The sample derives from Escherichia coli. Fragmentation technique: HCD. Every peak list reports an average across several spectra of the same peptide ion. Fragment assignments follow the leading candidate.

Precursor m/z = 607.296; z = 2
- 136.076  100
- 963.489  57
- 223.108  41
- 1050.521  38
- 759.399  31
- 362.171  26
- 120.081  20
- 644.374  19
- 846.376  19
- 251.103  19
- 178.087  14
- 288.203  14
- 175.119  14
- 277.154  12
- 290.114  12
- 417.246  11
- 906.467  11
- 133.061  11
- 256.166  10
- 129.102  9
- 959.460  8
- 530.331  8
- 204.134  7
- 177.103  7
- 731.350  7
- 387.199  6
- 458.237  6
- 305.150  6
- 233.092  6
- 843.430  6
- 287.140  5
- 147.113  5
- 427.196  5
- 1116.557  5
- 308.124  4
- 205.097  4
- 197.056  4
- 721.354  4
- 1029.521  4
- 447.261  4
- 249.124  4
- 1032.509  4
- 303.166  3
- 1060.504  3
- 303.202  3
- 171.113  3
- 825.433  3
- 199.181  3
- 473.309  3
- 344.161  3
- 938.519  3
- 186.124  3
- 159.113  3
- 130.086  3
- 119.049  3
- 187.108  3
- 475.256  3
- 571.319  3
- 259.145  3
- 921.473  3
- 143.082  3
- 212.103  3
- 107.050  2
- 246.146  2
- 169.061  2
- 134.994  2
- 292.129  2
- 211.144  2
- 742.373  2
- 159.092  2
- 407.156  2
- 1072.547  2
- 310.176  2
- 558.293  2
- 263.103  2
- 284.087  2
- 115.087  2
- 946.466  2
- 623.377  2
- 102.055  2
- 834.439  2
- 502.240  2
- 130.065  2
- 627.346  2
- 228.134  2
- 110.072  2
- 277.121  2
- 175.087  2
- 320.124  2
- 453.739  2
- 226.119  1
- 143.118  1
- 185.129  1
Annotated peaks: 175.119 = y1 +R; 288.203 = y2 +L; 417.246 = y3 +E; 530.331 = y4 +L; 644.374 = y5 +N; 759.399 = y6 +D; 906.467 = y7 +F; 453.739 = y7 2+; 963.489 = y8 +G; 1050.521 = y9 +S; 251.103 = b2 +YS; 308.124 = b3 +G; 627.346 = y5-NH3; 742.373 = y6-NH3; 946.466 = y8-NH3; 1032.509 = y9-H2O; 233.092 = b2-H2O; 290.114 = b3-H2O; 223.108 = a2; 177.103 = internal-GF-CO; 205.097 = internal-GF; 228.134 = internal-NL; 263.103 = internal-FD; 292.129 = internal-SGF; 320.124 = internal-GFD; 407.156 = internal-SGFD; 102.055 = imm. E; 120.081 = imm. F; 136.076 = imm. Y
Best candidate: YSGFDNLELR [confident, 99%]
Modified residues: none
Calculated monoisotopic mass: 1212.5775 Da
Intensity explained: 60%
Order not fixed by the main ion series: none